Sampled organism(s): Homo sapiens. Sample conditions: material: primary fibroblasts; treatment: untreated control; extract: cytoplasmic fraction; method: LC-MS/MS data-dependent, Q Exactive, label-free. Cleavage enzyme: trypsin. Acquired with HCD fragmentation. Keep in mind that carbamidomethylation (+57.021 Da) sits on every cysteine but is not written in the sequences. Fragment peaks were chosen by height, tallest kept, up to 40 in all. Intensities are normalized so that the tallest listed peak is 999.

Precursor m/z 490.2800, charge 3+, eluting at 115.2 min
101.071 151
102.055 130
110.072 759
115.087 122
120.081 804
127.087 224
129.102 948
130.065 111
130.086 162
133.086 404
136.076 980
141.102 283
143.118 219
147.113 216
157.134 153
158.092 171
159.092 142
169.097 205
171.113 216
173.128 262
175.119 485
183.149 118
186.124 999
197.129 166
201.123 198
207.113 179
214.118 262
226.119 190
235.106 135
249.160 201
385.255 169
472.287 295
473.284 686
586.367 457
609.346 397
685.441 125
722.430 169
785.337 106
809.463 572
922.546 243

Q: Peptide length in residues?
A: The peptide is 13 residues long.

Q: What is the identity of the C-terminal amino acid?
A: The residue is arginine (R).

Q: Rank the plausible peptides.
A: {"NVVAYISLHSPIR": "99%"}

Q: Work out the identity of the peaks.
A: imm(H) at 110.072; imm(Y) at 136.076; int VA-28 at 143.118; y1-17 at 158.092; int VA at 171.113; int IS-28 at 173.128; y1 at 175.119; a2 at 186.124; int IS at 201.123; int AY-28 at 207.113; b2 at 214.118; int AY at 235.106; y3 at 385.255; y4 at 472.287; y5 at 609.346; y6 at 722.430; y7 at 809.463; y8 at 922.546

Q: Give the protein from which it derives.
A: Inactive N-acetylated-alpha-linked acidic dipeptidase-like protein 2 (NAALADL2, Q58DX5), residues 520 to 532.

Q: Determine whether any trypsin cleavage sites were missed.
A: There are none.

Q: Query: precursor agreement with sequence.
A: Calc. m/z 490.2805, error -1.1 ppm.

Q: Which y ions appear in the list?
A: y1, y3, y4, y5, y6, y7 and y8.